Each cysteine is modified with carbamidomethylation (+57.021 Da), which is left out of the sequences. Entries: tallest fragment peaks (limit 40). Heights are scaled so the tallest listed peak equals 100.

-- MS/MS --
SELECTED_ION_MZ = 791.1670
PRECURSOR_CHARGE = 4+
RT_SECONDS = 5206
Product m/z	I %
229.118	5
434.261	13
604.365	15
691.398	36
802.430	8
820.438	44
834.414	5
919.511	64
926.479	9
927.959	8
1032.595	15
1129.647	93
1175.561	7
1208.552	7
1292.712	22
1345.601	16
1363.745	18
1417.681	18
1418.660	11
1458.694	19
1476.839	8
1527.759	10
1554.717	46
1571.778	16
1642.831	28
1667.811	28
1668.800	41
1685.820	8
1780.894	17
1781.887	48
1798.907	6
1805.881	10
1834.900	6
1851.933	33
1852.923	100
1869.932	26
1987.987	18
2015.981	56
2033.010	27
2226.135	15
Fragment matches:
434.261 y4
604.365 y6
691.398 y7
820.438 y8
919.511 y9
1032.595 y10
1129.647 y11
1292.712 y12
1363.745 y13
1476.839 y14
1685.820 b16
1798.907 b17
1869.932 b18
2033.010 b19
802.430 y8-H2O
1417.681 b14-H2O
1418.660 b14-NH3
1554.717 b15-H2O
1667.811 b16-H2O
1668.800 b16-NH3
834.414 b16-H2O 2+
1780.894 b17-H2O
1781.887 b17-NH3
1851.933 b18-H2O
1852.923 b18-NH3
926.479 b18-H2O 2+
2015.981 b19-NH3
2226.135 b21-NH3
229.118 internal-VE
Possible peptides:
* QVN[Deamidated]GDVAHNSAVIEHLLAYPIVESGISTVK - more likely than not
* QVNGDVAHN[Deamidated]SAVIEHLLAYPIVESGISTVK - less likely
Same sequence; the site is what is uncertain.
Species: Sordaria macrospora

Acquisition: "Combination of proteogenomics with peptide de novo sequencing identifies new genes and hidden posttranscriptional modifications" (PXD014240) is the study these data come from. The material is from Sordaria macrospora. The sample: strain: R19027 (wild type); genotype: wild type; genome: PRJNA391581; material: mycelium; time: 7 days; medium: BMM liquid medium; method: trypsin digestion, pH 8. The peptides come from proteins digested with trypsin.